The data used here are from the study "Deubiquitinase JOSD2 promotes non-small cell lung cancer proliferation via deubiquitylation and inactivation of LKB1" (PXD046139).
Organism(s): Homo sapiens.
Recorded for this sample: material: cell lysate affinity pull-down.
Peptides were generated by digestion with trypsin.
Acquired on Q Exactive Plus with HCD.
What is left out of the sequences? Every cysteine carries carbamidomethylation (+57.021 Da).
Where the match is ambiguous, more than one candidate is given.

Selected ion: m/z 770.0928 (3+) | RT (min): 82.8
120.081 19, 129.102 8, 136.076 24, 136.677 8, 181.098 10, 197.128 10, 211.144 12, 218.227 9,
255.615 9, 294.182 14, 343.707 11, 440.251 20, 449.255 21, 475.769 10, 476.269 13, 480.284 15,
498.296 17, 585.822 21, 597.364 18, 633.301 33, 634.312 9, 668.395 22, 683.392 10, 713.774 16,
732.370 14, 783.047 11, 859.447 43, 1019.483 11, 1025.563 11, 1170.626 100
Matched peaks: y8 at 859.447; y11 at 1170.626; y11 2+ at 585.822; b2 at 211.144; b5 at 498.296; b6 at 597.364; b7 at 668.395; b11 at 1025.563; b5-H2O at 480.284
Call: [Delta:H(2)C(2)]-IASSIVAQTAGIPTLPWSGSGLR [0.40]
Neutral mass: 2307.257 Da